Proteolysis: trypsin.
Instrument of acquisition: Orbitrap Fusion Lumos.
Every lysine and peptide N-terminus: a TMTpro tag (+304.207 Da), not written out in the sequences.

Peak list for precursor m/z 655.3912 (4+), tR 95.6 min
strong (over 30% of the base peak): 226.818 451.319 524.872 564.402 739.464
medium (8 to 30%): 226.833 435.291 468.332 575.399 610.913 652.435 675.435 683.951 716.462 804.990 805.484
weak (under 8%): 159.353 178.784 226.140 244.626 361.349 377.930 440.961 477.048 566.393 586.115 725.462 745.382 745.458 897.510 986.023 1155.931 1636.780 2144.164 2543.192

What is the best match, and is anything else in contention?
KVVITAT[Formyl]QMLDSMIK
Posterior probability: 90%

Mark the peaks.
y1 (451.319) | b3^2 (468.332) | b4^2 (524.872) | y2 (564.402) | b5-H2O^2 (566.393) | b5^2 (575.399) | b6^2 (610.913) | b7^2 (675.435) | b8^2 (739.464) | b9^2 (804.990) | y5 (897.510)

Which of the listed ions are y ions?
y1, y2 and y5.

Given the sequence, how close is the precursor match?
The calculated value is m/z 655.3915, and the resulting error is -0.4 ppm.

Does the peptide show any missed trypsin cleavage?
1 (after K1).